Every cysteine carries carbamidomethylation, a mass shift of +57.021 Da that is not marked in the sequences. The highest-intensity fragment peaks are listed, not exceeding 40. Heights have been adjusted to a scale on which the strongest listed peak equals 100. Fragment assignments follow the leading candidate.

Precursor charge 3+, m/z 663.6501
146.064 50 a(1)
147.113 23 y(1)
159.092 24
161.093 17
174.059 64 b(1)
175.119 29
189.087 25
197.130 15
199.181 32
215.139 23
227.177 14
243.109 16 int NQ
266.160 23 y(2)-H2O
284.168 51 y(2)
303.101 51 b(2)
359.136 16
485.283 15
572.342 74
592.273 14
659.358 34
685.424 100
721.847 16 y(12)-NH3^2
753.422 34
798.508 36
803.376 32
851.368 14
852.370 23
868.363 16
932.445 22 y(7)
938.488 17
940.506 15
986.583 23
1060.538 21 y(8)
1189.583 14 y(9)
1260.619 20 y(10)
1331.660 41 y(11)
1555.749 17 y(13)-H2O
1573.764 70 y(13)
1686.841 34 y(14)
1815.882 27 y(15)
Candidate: [+42.0106]-MEINQAAEKEQEYVHK, probability 99%
Molecular formula: C85H133N23O30S
Theoretical neutral mass: 1987.9309 Da
Precursor mass error: -1.2 ppm
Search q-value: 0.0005
From protein: tRNA (carboxymethyluridine(34)-5-O)-methyltransferase (TRM9, P49957)
Location: 1-16
Organism: Saccharomyces cerevisiae

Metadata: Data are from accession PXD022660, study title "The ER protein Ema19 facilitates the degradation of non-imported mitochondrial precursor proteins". Species listed for the study: Chlamydomonas reinhardtii and Saccharomyces cerevisiae. Proteolysis: trypsin. The instrument was Q Exactive HF. The software merged each recognised isotope cluster into one peak at charge 1.